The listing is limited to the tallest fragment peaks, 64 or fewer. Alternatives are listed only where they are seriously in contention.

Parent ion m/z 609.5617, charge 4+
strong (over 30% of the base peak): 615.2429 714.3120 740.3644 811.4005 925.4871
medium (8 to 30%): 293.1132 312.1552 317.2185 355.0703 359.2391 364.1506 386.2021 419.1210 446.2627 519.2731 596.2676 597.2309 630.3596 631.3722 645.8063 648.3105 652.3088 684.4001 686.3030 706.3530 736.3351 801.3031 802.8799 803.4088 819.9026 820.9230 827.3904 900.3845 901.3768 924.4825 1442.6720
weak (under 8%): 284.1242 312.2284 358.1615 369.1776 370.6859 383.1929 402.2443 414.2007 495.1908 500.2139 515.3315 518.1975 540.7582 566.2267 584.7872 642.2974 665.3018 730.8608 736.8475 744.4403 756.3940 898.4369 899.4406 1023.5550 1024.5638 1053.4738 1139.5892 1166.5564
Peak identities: {"359.2391": "y3", "519.2731": "y4", "648.3105": "y5", "652.3088": "y10++", "684.4001": "b6", "756.3940": "b13++", "802.8799": "y13++", "820.9230": "b14++", "1053.4738": "y8", "1166.5564": "y9"}
Peptide: ILKDDVFTSIHIEEFEC(+57.02)IAR - 90%
Modifications: carbamidomethylation on C17 | Monoisotopic mass: 2434.2202 Da | Intensity explained: 11% | From protein: DNA-directed RNA polymerase subunit beta (rpoB, Q1D7U3) | Location: 845-864 | Stretches of unproven order: I1-V6, T8-I10, I18-R20
Likely interfering peptide: GEPVDGMDVLAMYEAVK (3+, m/z 608.62): b3 284.1242, y3 317.2185, b4 383.1929, y4 446.2627, y6 740.3644, b8 801.3031, y7 811.4005, y8 924.4825, y9 1023.5550

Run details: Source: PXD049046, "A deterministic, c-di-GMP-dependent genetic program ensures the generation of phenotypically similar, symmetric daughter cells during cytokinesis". The sample is from Myxococcus xanthus. Sample details: material: cells; treatment: biotin 100 µM and cephalexin 35 µg/ml; time: 4 h; medium: 1% CTT liquid medium; extract: streptavidin enrichment of biotinylated proteins, on-bead tryptic digest. Digest: trypsin. The instrument in this experiment was Orbitrap Exploris 480; ions were fragmented by HCD.